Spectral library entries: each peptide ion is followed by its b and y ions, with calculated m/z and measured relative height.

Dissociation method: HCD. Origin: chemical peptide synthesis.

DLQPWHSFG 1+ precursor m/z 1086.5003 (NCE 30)
229.118 <11> <b_2>
357.177 <23> <b_3>
447.199 <84> <y_4>
454.230 <14> <b_4>
633.278 <12> <y_5>
640.309 <10> <b_5>
730.331 <100> <y_6>
777.368 <38> <b_6>
864.400 <28> <b_7>

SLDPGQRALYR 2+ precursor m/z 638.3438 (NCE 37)
175.119 <7> <y_1>
201.123 <3> <b_2>
451.266 <1> <y_3>
480.772 <100> <y_8 2+>
522.303 <3> <y_4>

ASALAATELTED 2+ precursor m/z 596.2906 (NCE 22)
134.045 <29> <y_1>
263.087 <89> <y_2>
364.135 <69> <y_3>
477.219 <29> <y_4>
586.320 <15> <b_7>
606.262 <8> <y_5>
715.362 <42> <b_8>
828.446 <82> <b_9>
929.494 <100> <b_10>
1058.536 <18> <b_11>

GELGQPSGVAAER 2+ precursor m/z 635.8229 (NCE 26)
175.119 <1> <y_1>
187.071 <6> <b_2>
300.155 <9> <b_3>
357.177 <5> <b_4>
375.199 <2> <y_3>
393.709 <6> <y_8 2+>
446.236 <5> <y_4>
457.738 <2> <y_9 2+>
485.235 <13> <b_5>
486.249 <2> <y_10 2+>
542.791 <4> <y_11 2+>
602.326 <3> <y_6>
689.358 <3> <y_7>
786.410 <100> <y_8>
914.469 <4> <y_9>
971.490 <11> <y_10>

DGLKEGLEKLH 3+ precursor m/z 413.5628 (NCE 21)
156.077 <11> <y_1>
173.056 <4> <b_2>
199.132 <2> <y_3 2+>
263.653 <3> <y_4 2+>
269.161 <3> <y_2>
286.140 <2> <b_3>
320.195 <2> <y_5 2+>
348.706 <11> <y_6 2+>
397.256 <9> <y_3>
413.227 <16> <y_7 2+>
414.235 <100> <b_4>
421.716 <1> <b_8 2+>
477.274 <26> <y_8 2+>
526.298 <17> <y_4>
533.816 <16> <y_9 2+>
542.306 <6> <b_10 2+>
543.277 <3> <b_5>
562.327 <18> <y_10 2+>
600.299 <12> <b_6>
696.404 <2> <y_6>
713.383 <4> <b_7>
825.446 <2> <y_7>
842.425 <1> <b_8>

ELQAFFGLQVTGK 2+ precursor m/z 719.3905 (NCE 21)
147.113 <4> <y_1>
204.134 <18> <y_2>
243.134 <12> <b_2>
305.182 <25> <y_3>
371.193 <26> <b_3>
404.250 <12> <y_4>
442.230 <17> <b_4>
498.779 <4> <y_9 2+>
532.309 <14> <y_5>
598.327 <44> <y_11 2+>
645.393 <7> <y_6>
654.869 <4> <y_12 2+>
702.414 <76> <y_7>
736.366 <15> <b_6>
793.388 <2> <b_7>
849.483 <100> <y_8>
906.472 <4> <b_8>
996.551 <66> <y_9>
1034.531 <5> <b_9>
1067.588 <56> <y_10>
1133.599 <11> <b_10>
1195.647 <14> <y_11>
1234.647 <5> <b_11>

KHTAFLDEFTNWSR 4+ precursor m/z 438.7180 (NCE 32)
175.119 <34> <y_1>
219.627 <3> <b_4 2+>
224.619 <2> <y_3 2+>
262.151 <74> <y_2>
266.161 <20> <b_2>
281.640 <2> <y_4 2+>
293.161 <6> <b_5 2+>
332.164 <3> <y_5 2+>
349.703 <6> <b_6 2+>
367.209 <8> <b_3>
407.216 <40> <b_7 2+>
438.246 <18> <b_4>
448.230 <100> <y_3>
471.738 <16> <b_8 2+>
562.273 <97> <y_4>
585.314 <27> <b_5>
595.796 <1> <b_10 2+>
663.321 <32> <y_5>
698.398 <13> <b_6>
810.389 <3> <y_6>
812.381 <2> <y_13 2+>
813.425 <26> <b_7>
942.468 <27> <b_8>
1089.536 <4> <b_9>

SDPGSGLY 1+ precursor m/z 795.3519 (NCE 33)
182.081 <7> <y_1>
300.119 <4> <b_3>
357.140 <6> <b_4>
444.173 <8> <b_5>
501.194 <23> <b_6>
593.293 <100> <y_6>
614.278 <37> <b_7>

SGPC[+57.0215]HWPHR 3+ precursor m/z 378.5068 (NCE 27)
145.061 <25> <b_2>
175.119 <29> <y_1>
205.119 <13> <y_3 2+>
298.159 <4> <y_4 2+>
312.178 <15> <y_2>
363.145 <1> <b_6 2+>
366.688 <16> <y_5 2+>
409.231 <100> <y_3>
446.703 <33> <y_6 2+>
495.230 <41> <y_7 2+>
523.740 <37> <y_8 2+>
539.203 <8> <b_5>
595.310 <32> <y_4>
732.369 <21> <y_5>
892.399 <7> <y_6>

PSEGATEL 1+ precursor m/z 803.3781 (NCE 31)
185.092 <62> <b_2>
314.135 <50> <b_3>
362.192 <24> <y_3>
371.156 <78> <b_4>
442.193 <100> <b_5>
543.241 <43> <b_6>
672.284 <46> <b_7>

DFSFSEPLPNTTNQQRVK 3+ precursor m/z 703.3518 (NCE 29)
147.113 <13> <y_1>
263.103 <30> <b_2>
350.135 <18> <b_3>
402.282 <2> <y_3>
530.341 <3> <y_4>
544.794 <2> <y_9 2+>
584.235 <1> <b_5>
593.320 <89> <y_10 2+>
649.862 <8> <y_11 2+>
698.389 <100> <y_12 2+>
762.910 <14> <y_13 2+>
772.442 <4> <y_6>
806.426 <45> <y_14 2+>
873.490 <5> <y_7>
879.960 <24> <y_15 2+>
923.476 <34> <y_16 2+>
974.538 <4> <y_8>
1088.581 <3> <y_9>
1185.633 <30> <y_10>
1395.770 <3> <y_12>

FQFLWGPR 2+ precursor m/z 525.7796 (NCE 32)
175.119 <2> <y_1>
272.172 <3> <y_2>
276.134 <43> <b_2>
329.193 <20> <y_3>
423.203 <11> <b_3>
515.273 <30> <y_4>
628.357 <27> <y_5>
775.425 <100> <y_6>
903.484 <7> <y_7>